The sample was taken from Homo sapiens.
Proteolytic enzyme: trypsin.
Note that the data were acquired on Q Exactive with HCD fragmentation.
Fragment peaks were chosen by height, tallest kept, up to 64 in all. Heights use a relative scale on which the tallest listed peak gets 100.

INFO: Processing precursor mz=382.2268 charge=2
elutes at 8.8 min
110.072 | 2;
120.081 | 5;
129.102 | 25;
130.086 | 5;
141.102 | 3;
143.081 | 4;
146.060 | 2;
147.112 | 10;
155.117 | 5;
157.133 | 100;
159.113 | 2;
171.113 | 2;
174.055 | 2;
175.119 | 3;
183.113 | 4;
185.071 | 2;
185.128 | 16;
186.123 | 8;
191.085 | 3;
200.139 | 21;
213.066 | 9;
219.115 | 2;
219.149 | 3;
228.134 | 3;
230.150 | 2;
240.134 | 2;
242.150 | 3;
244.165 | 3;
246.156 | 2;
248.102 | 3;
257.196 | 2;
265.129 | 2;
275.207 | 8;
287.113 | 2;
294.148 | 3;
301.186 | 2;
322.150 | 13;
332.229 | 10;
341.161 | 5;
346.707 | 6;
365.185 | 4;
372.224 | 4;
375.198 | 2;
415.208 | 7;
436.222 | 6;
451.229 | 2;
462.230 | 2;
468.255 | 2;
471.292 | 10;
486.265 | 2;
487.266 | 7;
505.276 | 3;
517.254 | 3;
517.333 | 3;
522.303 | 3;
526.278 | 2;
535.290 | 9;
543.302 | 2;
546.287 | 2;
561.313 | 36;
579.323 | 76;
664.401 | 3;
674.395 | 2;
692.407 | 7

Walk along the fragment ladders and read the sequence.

Neutral precursor mass: 762.439 Da, from m/z 382.2268 at charge 2+.

y series, C-terminal residue first, counted from water plus a proton (19.018):
y1 147.112: +128.094 = K
y2 275.207: +128.095 = K
y3 332.229: +57.022 = G
y4 522.303: +190.074 = W(+3.99)
y5 579.323: +57.020 = G
y6 692.407: +113.084 = L/I
How far from the last y ion to MH+? 71.04 = A

From the N-terminus, the b series, with one proton (1.007) as its origin:
b2 185.128: +184.121 = a gap that fits A + L/I (order open)
b3 242.150: +57.022 = G

matched_peptide = AIGW(kyn)GKK; calculated_mass = 762.439 Da. Telling L from I takes more than these masses.

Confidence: fairly confident, 90%
Annotated peaks: y1-18 = 129.10, y1-17 = 130.09, y1 = 147.11, a2 = 157.13, internal-IG = 171.11, b2 = 185.13, internal-GK = 186.12, b3 = 242.15, internal-GW(kyn) = 248.10, y2-18 = 257.20, y2 = 275.21, y3 = 332.23, y6^2+ = 346.71, y4-17 = 505.28, y4 = 522.30, y5 = 579.32, y6 = 692.41